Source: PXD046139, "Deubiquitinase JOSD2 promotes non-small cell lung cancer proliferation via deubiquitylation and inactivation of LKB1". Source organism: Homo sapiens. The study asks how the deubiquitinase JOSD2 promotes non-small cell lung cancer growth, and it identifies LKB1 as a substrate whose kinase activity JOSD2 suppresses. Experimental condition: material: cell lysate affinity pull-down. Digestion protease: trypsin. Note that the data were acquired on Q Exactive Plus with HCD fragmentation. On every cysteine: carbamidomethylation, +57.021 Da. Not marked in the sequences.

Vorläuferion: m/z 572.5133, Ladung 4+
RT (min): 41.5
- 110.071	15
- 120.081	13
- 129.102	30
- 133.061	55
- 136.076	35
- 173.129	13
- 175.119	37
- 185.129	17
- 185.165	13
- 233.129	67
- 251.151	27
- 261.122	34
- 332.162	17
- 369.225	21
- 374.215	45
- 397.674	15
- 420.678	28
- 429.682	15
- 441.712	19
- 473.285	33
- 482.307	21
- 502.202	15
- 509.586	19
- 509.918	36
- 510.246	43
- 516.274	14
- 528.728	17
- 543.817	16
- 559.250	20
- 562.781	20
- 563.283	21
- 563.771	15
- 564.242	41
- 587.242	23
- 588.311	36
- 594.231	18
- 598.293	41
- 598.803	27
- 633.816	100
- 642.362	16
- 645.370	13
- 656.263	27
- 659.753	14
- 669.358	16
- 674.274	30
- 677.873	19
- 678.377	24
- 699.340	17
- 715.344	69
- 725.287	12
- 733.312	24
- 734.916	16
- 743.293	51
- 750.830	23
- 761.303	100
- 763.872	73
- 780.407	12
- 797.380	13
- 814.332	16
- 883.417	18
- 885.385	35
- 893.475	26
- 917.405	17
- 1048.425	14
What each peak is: nothing assigned
Potential peptides: unknown